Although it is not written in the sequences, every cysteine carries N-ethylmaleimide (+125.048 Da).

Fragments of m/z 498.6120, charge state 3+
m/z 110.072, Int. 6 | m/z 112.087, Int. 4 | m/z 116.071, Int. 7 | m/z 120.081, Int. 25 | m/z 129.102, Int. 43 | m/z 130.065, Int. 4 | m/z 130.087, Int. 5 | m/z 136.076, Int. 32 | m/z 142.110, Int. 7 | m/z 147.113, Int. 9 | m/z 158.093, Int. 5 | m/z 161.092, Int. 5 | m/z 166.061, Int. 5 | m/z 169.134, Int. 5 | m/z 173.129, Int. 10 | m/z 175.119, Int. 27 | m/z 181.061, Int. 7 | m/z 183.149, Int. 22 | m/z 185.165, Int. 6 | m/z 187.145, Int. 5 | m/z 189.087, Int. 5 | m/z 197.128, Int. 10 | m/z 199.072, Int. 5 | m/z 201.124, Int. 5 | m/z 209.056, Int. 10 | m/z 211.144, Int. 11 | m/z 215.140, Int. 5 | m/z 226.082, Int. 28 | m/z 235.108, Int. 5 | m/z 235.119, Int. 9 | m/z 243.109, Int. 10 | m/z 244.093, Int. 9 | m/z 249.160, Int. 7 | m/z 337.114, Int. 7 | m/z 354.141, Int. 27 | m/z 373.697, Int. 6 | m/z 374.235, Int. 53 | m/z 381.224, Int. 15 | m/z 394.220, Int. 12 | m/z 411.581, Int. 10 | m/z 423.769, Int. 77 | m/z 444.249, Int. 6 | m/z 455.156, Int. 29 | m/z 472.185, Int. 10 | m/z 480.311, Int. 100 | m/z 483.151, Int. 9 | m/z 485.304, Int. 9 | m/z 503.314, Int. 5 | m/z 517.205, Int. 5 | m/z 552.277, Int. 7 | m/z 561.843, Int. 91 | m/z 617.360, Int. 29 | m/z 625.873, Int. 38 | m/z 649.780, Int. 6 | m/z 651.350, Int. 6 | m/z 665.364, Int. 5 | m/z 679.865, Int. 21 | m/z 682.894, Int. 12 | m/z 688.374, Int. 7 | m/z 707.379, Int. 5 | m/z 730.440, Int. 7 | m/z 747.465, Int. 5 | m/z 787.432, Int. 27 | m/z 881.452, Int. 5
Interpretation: ENQYLVGFVLRR (prob. 99%)
Modifications: none
Formula: C68H108N20O18
Monoisotopic mass: 1492.8150 Da
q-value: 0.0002
Observed mass: 1492.814 Da
Annotated peaks: 112.087 [immonium R-NH3]; 120.081 [immonium F]; 136.076 [immonium Y]; 158.093 [y_1-NH3]; 175.119 [y_1]; 226.082 [b_2-H2O]; 243.109 [int. NQ]; 244.093 [b_2]; 354.141 [b_3-H2O]; 374.235 [y_6^2]; 423.769 [y_7^2]; 480.311 [y_8^2]; 517.205 [b_4-H2O]; 561.843 [y_9^2]; 617.360 [y_10-NH3^2]; 625.873 [y_10^2]; 651.350 [b_11-H2O^2]; 682.894 [y_11^2]; 730.440 [y_6-NH3]; 747.465 [y_6]

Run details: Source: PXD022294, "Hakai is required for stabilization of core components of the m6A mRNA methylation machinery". Sample species: Drosophila melanogaster. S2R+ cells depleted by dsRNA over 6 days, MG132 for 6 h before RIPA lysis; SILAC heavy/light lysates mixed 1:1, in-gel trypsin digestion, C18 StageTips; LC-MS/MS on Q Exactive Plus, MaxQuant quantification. Enzyme used for proteolysis: trypsin. Mass spectrometer Q Exactive Plus, fragmentation HCD.